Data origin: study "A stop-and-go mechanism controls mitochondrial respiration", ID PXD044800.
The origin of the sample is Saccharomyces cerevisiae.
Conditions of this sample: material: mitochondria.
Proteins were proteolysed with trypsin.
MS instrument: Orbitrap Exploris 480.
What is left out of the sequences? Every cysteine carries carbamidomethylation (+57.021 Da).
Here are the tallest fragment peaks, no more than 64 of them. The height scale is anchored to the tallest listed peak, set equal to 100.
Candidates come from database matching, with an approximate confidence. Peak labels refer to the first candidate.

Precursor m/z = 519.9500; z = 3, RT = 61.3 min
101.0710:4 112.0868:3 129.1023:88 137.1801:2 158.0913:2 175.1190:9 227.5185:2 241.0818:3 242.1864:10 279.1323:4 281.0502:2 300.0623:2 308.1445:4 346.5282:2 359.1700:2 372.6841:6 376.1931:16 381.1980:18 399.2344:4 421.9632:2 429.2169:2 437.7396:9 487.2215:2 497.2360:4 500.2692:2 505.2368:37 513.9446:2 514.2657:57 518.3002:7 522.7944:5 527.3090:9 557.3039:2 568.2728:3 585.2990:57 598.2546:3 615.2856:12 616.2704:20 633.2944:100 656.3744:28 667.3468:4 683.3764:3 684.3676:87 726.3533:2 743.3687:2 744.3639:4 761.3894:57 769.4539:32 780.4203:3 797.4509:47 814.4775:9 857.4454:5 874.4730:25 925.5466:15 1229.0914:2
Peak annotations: 633.2944: y5, 684.3676: b6, 514.2657: b4, 761.3894: y6, 585.2990: b5, 797.4509: b7, 505.2368: y4, 769.4539: a7, 656.3744: a6, 874.4730: y7, 616.2704: y5-NH3, 381.1980: y6++, 376.1931: y3, 925.5466: b8, 615.2856: y5-H2O, 242.1864: int. LK, 175.1190: y1, 437.7396: y7++, 527.3090: b9++, 518.3002: b9-H2O++, 372.6841: y6-NH3++, 522.7944: y9++, 857.4454: y7-NH3, 744.3639: y6-NH3, 497.2360: b4-NH3, 667.3468: b6-NH3, 101.0710: imm. Q, 399.2344: b3, 308.1445: y5-H2O++, 568.2728: b5-NH3, 780.4203: b7-NH3, 112.0868: imm. R-NH3, 557.3039: a5, 513.9446: prec-H2O+++, 158.0913: y1-NH3, 487.2215: y4-H2O, 359.1700: y3-NH3
Call: RLEDAVLKQESNR
Probability correct: 99%
Modified residues: none | Elemental formula: C64H112N22O23 | Cleavages seen: 9 of 12 | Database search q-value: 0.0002 | Protein match: Mitochondrial inner membrane m-AAA protease component YTA12 (YTA12, P40341) | Position in protein: 106-118 | Stretches of unproven order: R1-E3, S11-N12